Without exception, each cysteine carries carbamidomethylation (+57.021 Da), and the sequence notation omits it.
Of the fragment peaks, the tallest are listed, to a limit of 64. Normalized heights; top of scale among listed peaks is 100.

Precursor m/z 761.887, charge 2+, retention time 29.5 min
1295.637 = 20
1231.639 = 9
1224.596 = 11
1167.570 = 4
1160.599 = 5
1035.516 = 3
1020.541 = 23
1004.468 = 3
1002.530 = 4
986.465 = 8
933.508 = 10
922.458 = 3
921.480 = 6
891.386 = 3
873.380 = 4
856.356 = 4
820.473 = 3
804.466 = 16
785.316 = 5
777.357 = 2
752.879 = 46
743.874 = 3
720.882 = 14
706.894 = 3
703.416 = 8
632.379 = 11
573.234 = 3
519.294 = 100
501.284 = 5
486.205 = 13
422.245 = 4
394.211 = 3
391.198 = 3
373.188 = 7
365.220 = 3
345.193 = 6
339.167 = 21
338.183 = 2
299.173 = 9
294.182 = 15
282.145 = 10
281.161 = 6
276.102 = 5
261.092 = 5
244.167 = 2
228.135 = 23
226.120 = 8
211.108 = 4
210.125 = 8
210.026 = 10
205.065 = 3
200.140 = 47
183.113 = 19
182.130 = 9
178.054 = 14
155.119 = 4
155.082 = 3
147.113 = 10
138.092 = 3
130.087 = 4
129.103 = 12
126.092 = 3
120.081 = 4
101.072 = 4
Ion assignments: 147.113: y1 +K, 294.182: y2 +F, 365.220: y3 +A, 422.245: y4 +G, 519.294: y5 +P, 632.379: y6 +L, 703.416: y7 +A, 804.466: y8 +T, 933.508: y9 +E, 1020.541: y10 +S, 1167.570: y11 +M[Oxidation], 1224.596: y12 +G, 1295.637: y13 +A, 228.135: b2 +QV, 299.173: b3 +A, 891.386: b9, 1004.468: b10 +L, 129.103: y1-18, 130.087: y1-17, 1002.530: y10-18, 1160.599: y12-64, 1231.639: y13-64, 210.125: b2-18, 211.108: b2-17, 281.161: b3-18, 282.145: b3-17, 338.183: b4-18, 339.167: b4-17, 486.205: b5-17, 573.234: b6-17, 873.380: b9-18, 986.465: b10-18, 101.072: a1, 200.140: a2, 752.879: parent-18(2+), 155.082: int PG, 205.065: int GM[Oxidation], 226.120: int PGA, 276.102: int AGM[Oxidation], 373.188: int PGAF, 120.081: Imm-F
Leading candidate: QVAGM[Oxidation]SETALPGAFK
ID confidence: high
PTMs: oxidation on M5 | Formula: C66H107N17O22S | Backbone bonds with an ion: 13 of 14 | Protein: Myosin-9 (MYH9, P35579) | Protein positions: 623-637 | Species: Homo sapiens

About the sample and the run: The sample derives from Homo sapiens. Experimental condition: strain: HUVEC; material: endothelial cell lysate immunoprecipitate; treatment: VEGF; time: 10 min; extract: control IP (mouse IgG); method: nanoLC-MS/MS Q Exactive, label-free DDA. Fragmented by HCD.